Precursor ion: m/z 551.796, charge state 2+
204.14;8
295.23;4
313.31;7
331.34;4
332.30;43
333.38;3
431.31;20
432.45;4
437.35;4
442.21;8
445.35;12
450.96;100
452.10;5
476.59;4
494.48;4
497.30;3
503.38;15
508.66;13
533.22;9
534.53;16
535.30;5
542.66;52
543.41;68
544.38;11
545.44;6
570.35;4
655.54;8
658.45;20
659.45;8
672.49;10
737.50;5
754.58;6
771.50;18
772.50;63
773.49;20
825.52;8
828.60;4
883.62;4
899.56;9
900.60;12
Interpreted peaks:
- y(2), 204.14
- b(3)-H2O, 313.31
- b(3), 331.34
- y(4), 332.30
- y(5), 431.31
- y(5) iso1, 432.45
- b(4), 445.35
- y(9)++, 450.96
- y(10)++, 508.66
- p-H2O++, 542.66
- y(6), 544.38
- y(7), 658.45
- y(7) iso1, 659.45
- b(6), 672.49
- b(7), 771.50
- y(8), 772.50
- y(8) iso1, 773.49
- b(8), 828.60
- y(9)-NH3, 883.62
- b(9), 899.56
- y(9), 900.60
Hits:
1. SDKNNLVGAGK	very strong
Modifications: none
Chemical formula: C45H79N15O17
Calculated monoisotopic mass: 1101.5778 Da
Intensity explained: 70%
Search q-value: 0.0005
Observed mass: 1101.577 Da
Order taken from the database: G10-K11

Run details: Species in the dataset: Bathymodiolus thermophilus and Bathymodiolus azoricus. The sample: material: gill tissue. The protease here was trypsin. Fragment tolerance: 0.5 m/z.